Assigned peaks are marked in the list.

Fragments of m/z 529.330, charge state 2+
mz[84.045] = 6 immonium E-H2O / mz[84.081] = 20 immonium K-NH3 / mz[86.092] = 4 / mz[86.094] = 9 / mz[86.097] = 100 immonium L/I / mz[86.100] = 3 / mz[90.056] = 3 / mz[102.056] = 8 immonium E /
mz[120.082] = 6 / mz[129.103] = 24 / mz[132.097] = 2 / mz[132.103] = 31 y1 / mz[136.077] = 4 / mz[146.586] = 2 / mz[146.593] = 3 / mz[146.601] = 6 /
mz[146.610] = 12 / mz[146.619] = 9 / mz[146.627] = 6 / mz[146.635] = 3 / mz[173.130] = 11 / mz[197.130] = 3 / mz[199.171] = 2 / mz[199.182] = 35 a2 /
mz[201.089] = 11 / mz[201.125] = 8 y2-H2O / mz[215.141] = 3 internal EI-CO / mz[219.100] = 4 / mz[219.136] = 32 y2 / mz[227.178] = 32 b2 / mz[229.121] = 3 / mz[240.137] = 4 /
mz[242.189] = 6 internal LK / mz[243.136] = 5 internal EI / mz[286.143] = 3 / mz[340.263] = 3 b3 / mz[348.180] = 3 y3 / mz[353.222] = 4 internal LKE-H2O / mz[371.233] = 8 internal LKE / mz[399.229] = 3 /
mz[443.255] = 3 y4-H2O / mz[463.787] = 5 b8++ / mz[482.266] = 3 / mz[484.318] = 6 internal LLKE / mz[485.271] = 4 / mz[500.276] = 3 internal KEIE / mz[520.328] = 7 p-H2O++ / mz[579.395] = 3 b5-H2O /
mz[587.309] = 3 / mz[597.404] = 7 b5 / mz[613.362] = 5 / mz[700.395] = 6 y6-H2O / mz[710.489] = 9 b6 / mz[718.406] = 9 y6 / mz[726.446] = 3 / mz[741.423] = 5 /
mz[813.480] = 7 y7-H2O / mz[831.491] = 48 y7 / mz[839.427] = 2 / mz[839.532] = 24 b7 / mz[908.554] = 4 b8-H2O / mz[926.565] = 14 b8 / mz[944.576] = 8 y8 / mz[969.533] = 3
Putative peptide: ILLKEIESL
Assignment confidence: 0.99
Modified residues: none | Chemical formula: C49H88N10O15 | Calculated monoisotopic mass: 1056.6431 Da | Intensity explained: 74% | Protein match: Centrosomal protein of 290 kDa (CEP290, O15078) | Species: Homo sapiens | Measured neutral mass: 1056.645 Da

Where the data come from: The analysed material came from Homo sapiens. Sample conditions: run type: fraction series; strain: SK-N-MC expressing HLA-A*02:01; material: cells; health: Ewing sarcoma; treatment: interferon gamma; dose: 100 IU/mL; time: 24 h; extract: HLA class I peptides (bb7.2 immunoprecipitation); fraction: 1. There was no protease digestion in this experiment. Measured on Orbitrap Fusion (HCD).